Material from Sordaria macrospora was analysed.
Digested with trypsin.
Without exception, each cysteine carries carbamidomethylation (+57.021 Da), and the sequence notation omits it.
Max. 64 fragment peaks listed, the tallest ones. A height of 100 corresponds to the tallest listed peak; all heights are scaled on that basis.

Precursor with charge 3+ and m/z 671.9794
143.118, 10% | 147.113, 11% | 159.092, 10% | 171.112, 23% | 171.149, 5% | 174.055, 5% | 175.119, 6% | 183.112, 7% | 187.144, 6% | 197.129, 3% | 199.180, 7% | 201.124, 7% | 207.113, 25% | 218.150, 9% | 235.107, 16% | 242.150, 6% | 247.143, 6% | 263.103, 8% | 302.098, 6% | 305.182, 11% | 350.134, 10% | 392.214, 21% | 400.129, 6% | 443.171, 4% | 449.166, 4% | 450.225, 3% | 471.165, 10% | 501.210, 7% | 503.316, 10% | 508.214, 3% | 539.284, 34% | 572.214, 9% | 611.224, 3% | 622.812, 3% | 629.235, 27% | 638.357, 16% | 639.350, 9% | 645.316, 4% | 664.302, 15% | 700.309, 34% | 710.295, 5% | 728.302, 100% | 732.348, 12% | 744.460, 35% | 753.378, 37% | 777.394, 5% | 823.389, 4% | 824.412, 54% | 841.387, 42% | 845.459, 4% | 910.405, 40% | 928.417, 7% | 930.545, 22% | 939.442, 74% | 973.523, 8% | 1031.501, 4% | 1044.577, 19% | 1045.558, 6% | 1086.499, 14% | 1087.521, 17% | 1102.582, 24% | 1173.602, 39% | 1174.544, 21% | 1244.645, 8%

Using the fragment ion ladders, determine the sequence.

The uncharged mass of the precursor at m/z 671.9794 (3+) is 2012.916 Da.

In the y series, reading runs from the C-terminus and begins at water plus a proton (19.018):
y1 147.113: +128.095 = K
y2 218.150: +71.037 = A
y3 305.182: +87.032 = S
y4 392.214: +87.032 = S
y5 539.284: +147.070 = F
y6 638.357: +99.073 = V
y7 753.378: +115.021 = D
y8 824.412: +71.034 = A
y9 939.442: +115.030 = D
From: last y ion; to: whole peptide (MH+); difference: 1074.48 = a gap of unknown composition

Here is the b series, read from the N-terminus and starting from a proton (1.007):
b? 400.129: +399.122 = a gap of unknown composition
b? 471.165: +71.036 = A
b? 572.214: +101.049 = T
b? 629.235: +57.021 = G
b? 728.302: +99.067 = V
b? 841.387: +113.085 = L/I
b? 928.417: +87.030 = S

Given the precursor mass, the b ion at 928.417 and the y ion at 939.442 break bonds that are 147.07 apart: F

Partial sequence: <399.122>ATGVLSFDADVFSSAK. L stands for leucine or isoleucine, which have the same mass.

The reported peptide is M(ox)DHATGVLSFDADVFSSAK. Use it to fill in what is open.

399.122 = M(ox)DH (calculated 399.121)
The peptide's calculated mass is 2012.915 Da.

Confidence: 99%
Assignments: 147.113 -> y1 +K, 218.150 -> y2 +A, 305.182 -> y3 +S, 392.214 -> y4 +S, 539.284 -> y5 +F, 638.357 -> y6 +V, 753.378 -> y7 +D, 824.412 -> y8 +A, 939.442 -> y9 +D, 400.129 -> b3 +M(ox)DH, 471.165 -> b4 +A, 572.214 -> b5 +T, 629.235 -> b6 +G, 728.302 -> b7 +V, 841.387 -> b8 +L, 928.417 -> b9 +S, 201.124 -> y2-NH3, 508.214 -> b5-CH4SO, 611.224 -> b6-H2O, 664.302 -> b7-CH4SO, 710.295 -> b7-H2O, 777.394 -> b8-CH4SO, 910.405 -> b9-H2O, 443.171 -> a4, 700.309 -> a7, 207.113 -> internal SF-CO, 235.107 -> internal SF, 247.143 -> internal VF, 263.103 -> internal FD, 302.098 -> internal DAD, 350.134 -> internal SFD, 449.166 -> internal FDAD